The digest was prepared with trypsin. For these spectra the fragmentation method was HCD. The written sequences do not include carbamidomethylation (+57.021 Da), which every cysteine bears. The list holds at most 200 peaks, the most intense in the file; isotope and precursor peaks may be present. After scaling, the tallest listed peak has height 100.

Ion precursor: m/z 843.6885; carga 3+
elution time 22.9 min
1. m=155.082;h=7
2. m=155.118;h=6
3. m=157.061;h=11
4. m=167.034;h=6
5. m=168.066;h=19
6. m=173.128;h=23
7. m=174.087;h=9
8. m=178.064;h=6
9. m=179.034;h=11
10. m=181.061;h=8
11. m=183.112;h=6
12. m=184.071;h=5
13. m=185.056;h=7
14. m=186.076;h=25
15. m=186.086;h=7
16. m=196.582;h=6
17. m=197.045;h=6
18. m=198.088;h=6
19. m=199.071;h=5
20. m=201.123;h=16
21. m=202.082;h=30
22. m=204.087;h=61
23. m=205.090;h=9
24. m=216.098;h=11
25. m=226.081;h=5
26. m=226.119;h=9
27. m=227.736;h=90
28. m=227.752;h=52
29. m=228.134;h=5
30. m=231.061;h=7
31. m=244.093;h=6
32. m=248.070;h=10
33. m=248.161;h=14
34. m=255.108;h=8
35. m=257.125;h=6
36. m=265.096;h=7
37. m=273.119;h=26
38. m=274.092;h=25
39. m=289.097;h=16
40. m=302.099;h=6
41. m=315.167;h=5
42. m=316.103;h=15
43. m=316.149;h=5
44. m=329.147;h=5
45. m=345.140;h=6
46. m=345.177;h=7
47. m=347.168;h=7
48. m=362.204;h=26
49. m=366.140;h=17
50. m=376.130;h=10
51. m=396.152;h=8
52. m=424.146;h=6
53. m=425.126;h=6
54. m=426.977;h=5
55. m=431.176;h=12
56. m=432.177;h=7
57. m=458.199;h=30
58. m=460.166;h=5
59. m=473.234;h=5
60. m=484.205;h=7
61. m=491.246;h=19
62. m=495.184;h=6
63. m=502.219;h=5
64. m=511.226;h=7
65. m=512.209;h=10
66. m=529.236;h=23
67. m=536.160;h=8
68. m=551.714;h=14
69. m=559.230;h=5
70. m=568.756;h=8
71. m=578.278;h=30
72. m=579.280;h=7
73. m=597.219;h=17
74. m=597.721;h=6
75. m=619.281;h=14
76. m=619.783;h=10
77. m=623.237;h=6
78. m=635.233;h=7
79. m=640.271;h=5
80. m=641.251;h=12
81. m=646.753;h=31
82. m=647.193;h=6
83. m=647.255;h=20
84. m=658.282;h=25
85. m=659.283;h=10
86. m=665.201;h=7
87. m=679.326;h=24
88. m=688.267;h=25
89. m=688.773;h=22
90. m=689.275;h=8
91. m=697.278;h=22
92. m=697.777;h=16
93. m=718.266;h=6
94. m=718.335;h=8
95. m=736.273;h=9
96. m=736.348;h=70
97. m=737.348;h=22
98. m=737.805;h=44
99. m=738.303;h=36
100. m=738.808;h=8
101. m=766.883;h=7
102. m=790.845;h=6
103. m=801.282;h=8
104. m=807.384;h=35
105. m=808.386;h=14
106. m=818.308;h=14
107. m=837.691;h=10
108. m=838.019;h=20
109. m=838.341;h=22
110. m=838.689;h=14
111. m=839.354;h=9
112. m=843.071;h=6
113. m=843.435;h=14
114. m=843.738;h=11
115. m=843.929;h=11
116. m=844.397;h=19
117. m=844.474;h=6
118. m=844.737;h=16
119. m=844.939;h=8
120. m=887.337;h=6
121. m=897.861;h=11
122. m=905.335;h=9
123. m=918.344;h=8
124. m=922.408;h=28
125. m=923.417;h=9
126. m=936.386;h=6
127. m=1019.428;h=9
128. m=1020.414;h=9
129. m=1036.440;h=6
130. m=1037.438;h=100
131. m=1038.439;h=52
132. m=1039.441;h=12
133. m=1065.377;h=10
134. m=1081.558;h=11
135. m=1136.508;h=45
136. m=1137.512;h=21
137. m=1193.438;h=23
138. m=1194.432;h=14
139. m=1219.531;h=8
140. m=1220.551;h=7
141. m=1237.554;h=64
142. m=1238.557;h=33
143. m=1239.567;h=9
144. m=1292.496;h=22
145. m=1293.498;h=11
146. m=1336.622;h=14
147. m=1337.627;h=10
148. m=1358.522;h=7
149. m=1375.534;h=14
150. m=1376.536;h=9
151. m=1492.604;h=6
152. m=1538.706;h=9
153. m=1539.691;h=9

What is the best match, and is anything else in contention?
NSAGQAECSCQVTVDDAGTSENTK
Confidence: 99%

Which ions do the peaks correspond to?
248.161 is y2, 362.204 is y3, 491.246 is y4, 578.278 is y5, 679.326 is y6, 736.348 is y7, 807.384 is y8, 922.408 is y9, 1037.438 is y10, 1136.508 is y11, 568.756 is y11²⁺, 1237.554 is y12, 619.281 is y12²⁺, 1336.622 is y13, 936.386 is y17²⁺, 1036.440 is y19²⁺, 202.082 is b2, 273.119 is b3, 458.199 is b5, 529.236 is b6, 658.282 is b7, 818.308 is b8, 905.335 is b9, 1065.377 is b10, 1193.438 is b11, 1292.496 is b12, 1492.604 is b14, 345.177 is y3-NH3, 473.234 is y4-H2O, 718.335 is y7-H2O, 1019.428 is y10-H2O, 1020.414 is y10-NH3, 184.071 is b2-H2O, 185.056 is b2-NH3, 255.108 is b3-H2O, 511.226 is b6-H2O, 512.209 is b6-NH3, 640.271 is b7-H2O, 641.251 is b7-NH3, 801.282 is b8-NH3, 887.337 is b9-H2O, 1375.534 is b13-H2O, 174.087 is a2, 837.691 is precursor-H2O³⁺, 838.019 is precursor-NH3³⁺, 173.128 is internal-VT-CO, 183.112 is internal-VT-H2O, 186.086 is internal-GQ, 198.088 is internal-NT-H2O, 201.123 is internal-VT, 216.098 is internal-NT, 226.081 is internal-EN-H2O, 228.134 is internal-QV, 231.061 is internal-DD, 244.093 is internal-EN, 248.070 is internal-CS, 257.125 is internal-AGQ, 289.097 is internal-CQ, 302.099 is internal-DDA, 316.149 is internal-TVD, 329.147 is internal-QAE, 345.140 is internal-ENT, 376.130 is internal-SCQ, 431.176 is internal-TVDD, 536.160 is internal-CSCQ, 432.177 is internal-TVDD isotope, 579.280 is y5 isotope, 619.783 is y12²⁺ isotope, 659.283 is b7 isotope, 737.348 is y7 isotope, 808.386 is y8 isotope, 923.417 is y9 isotope, 1038.439 is y10 isotope, 1039.441 is y10 2nd isotope, 1137.512 is y11 isotope, 1194.432 is b11 isotope, 1238.557 is y12 isotope, 1239.567 is y12 2nd isotope, 1293.498 is b12 isotope, 1337.627 is y13 isotope, 1376.536 is b13-H2O isotope